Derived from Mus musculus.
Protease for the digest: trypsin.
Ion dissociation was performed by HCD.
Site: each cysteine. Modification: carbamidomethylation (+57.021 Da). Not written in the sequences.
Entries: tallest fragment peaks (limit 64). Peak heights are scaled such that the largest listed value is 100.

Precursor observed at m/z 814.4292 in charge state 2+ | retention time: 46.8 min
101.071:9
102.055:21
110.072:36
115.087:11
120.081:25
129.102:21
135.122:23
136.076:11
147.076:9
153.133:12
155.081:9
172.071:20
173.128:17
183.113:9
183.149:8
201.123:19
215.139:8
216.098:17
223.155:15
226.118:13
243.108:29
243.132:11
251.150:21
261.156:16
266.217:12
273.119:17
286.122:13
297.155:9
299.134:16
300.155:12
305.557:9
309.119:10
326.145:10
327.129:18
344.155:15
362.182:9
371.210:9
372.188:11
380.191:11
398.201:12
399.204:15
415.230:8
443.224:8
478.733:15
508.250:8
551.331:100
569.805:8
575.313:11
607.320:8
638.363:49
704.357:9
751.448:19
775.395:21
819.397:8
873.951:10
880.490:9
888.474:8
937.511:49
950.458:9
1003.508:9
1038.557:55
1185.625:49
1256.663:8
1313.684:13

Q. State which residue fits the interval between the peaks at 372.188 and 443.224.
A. For a gap of 71.036, the match is alanine (A), with residue mass 71.037.

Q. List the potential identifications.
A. VTNGAFTGEISPGMIK[Label:13C(6)] (0.99)

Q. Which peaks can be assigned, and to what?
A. immonium E 102.055, immonium F 120.081, y1-H2O 135.122, y1 153.133, internal PG 155.081, internal NG 172.071, a2 173.128, b2-H2O 183.113, b2 201.123, internal EI-CO 215.139, internal TN 216.098, internal NGA 243.108, internal EI 243.132, y2 266.217, internal TNG 273.119, internal PGM 286.122, b3-H2O 297.155, internal GEI 300.155, internal TNGA 344.155, b4 372.188, internal PGMI 399.204, a5 415.230, b5 443.224, y5 551.331, y6 638.363, y7 751.448, y8 880.490, y9 937.511, y10 1038.557, y11 1185.625, y12 1256.663, y13 1313.684

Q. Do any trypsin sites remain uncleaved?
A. None present.